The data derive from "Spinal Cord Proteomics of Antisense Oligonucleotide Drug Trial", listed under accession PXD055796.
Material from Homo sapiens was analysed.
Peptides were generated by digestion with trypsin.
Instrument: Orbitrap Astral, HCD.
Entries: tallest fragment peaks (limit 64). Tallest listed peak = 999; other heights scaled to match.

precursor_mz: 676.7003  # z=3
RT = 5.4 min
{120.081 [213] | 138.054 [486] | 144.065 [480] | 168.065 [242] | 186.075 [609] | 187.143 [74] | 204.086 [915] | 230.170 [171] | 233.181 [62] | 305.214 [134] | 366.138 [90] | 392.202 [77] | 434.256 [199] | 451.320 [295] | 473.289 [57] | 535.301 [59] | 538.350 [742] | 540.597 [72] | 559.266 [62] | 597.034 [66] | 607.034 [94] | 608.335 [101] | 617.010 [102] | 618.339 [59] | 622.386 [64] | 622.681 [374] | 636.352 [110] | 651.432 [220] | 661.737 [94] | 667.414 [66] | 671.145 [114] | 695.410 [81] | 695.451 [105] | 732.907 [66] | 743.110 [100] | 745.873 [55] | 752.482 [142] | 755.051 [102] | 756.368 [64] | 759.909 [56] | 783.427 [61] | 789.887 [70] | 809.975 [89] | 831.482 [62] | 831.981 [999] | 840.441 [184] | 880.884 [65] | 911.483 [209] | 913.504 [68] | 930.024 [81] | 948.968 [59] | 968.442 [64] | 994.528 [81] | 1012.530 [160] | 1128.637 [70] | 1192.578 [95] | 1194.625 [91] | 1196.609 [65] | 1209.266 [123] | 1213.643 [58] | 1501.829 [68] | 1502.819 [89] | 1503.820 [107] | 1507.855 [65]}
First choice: [TMTpro]-ETTFGATLSK[TMTpro] and O-linked sugar of composition HexNAc1Hex1 (+365.132 Da), position not fixed by the fragments
Confidence: very likely
Precursor neutral mass: 2027.079 Da
Fragment assignments:
y1 451.320
y2 538.350
y3 651.432
y4 752.482
b1 434.256
b2 535.301
b3 636.352
b4 783.427
b5 840.441
b6 911.483
b7 1012.530
b3-18 618.339
b7-18 994.528
b9-18 1194.625
HexNAc fragment 138.054
HexNAc fragment 144.065
HexNAc-2H2O 168.065
HexNAc-H2O 186.075
HexNAc 204.086
HexHexNAc 366.138
Y1^3 622.681
Y0^2 831.981
imm(F) 120.081
whole tag 305.214